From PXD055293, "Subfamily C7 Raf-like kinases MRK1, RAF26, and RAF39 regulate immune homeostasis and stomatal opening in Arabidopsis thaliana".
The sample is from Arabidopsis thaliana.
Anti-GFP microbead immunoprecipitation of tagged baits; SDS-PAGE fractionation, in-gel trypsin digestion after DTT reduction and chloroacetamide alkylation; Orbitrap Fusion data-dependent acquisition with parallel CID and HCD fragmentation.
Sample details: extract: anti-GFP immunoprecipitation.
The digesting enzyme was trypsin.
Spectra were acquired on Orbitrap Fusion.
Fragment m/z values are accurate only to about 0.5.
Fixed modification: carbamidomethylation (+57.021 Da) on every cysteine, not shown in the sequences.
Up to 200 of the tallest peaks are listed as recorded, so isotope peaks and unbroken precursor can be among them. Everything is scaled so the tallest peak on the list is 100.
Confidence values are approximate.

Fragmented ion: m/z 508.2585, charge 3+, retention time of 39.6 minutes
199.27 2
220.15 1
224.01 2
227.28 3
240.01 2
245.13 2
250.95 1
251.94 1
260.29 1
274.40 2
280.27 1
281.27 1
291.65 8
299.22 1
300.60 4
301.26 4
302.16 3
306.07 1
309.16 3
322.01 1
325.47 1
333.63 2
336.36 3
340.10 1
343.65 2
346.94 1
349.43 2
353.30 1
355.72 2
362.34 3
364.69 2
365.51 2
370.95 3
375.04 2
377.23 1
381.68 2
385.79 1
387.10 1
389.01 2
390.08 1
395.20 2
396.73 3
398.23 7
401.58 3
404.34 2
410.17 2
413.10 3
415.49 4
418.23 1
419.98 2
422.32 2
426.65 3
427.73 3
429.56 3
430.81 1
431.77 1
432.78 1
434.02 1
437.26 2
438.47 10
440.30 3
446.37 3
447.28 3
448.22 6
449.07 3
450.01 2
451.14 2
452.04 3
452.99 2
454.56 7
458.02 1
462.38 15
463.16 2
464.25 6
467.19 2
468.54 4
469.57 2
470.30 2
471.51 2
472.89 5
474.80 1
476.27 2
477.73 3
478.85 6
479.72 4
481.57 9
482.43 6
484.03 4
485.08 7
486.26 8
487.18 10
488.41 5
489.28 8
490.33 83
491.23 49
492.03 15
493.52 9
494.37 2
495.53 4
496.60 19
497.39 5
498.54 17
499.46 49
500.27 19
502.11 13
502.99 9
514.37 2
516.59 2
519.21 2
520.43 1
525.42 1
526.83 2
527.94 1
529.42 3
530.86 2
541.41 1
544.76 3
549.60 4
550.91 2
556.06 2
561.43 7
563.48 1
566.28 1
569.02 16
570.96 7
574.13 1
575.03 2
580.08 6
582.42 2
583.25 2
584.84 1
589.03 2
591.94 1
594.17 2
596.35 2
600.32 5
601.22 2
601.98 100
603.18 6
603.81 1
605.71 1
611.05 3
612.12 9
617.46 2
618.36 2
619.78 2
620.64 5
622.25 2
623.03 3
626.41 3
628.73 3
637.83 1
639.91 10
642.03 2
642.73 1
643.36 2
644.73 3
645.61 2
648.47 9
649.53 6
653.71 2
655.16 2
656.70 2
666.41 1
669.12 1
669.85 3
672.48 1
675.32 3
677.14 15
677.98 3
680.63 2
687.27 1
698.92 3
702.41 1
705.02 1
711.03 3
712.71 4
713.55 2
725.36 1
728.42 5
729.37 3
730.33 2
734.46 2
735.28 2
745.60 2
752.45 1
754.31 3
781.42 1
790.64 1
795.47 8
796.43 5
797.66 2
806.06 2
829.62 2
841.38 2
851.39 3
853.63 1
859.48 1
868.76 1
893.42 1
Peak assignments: 601.98 is y11-H2O²⁺, 462.38 is y8²⁺, 438.47 is b8²⁺, 487.18 is b5, 612.12 is b11²⁺, 648.47 is y6, 795.47 is y7, 561.43 is y5, 448.22 is y4, 728.42 is b7, 796.43 is y7 M+1, 600.32 is b6, 301.26 is y3, 729.37 is b7 M+1, 601.22 is b6 M+1
Putative IDs:
- QSSPSLQFSLM[+15.9949]GPK (high)
Mass error: +2.6 ppm | Explained intensity: 21% | Cleavages seen: 7 of 13 | Order not shown by the fragments: Q1-S5, G12-K14